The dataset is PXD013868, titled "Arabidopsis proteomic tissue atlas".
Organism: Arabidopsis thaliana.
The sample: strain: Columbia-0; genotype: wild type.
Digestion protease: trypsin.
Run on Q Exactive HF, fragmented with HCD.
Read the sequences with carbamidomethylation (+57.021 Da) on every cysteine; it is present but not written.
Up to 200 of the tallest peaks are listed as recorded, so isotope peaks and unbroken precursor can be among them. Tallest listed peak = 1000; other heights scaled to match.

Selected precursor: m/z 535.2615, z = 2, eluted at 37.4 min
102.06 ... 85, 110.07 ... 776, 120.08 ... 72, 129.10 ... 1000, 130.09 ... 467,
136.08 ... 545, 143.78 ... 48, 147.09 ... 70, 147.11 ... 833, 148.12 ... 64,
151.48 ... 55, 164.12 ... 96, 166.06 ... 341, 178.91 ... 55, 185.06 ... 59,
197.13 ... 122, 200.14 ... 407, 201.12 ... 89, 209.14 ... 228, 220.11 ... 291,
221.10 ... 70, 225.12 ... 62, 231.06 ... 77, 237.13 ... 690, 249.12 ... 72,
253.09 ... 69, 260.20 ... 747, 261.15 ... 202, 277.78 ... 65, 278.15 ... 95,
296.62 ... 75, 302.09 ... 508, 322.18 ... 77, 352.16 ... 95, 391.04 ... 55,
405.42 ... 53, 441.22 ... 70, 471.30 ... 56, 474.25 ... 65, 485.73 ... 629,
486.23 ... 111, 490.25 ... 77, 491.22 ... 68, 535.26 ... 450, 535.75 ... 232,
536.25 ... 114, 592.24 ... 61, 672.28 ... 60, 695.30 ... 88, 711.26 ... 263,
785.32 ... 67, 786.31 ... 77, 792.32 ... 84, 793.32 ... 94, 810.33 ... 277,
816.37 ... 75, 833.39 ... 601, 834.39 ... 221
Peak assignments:
- 147.11: y1 +K
- 260.20: y2 +I
- 490.25: y4 +DD
- 833.39: y7 +DLD
- 485.73: y8++ +H
- 237.13: b2 +VH
- 352.16: b3 +D
- 695.30: b6 +LDD
- 810.33: b7 +D
- 129.10: y1-H2O
- 130.09: y1-NH3
- 816.37: y7-NH3
- 792.32: b7-H2O
- 209.14: a2
- 231.06: internal-DD
- 253.09: internal-HD
- 110.07: imm(H)
- 148.12: y1 13C
- 486.23: y8++ 13C
- 834.39: y7 13C
Best hit: VHDLDDDIK, probability 99%
Modified residues: none | Calculated mass: 1068.5088 Da | Error: -0.3 ppm | Intensity explained: 57% | Observed mass: 1068.508 Da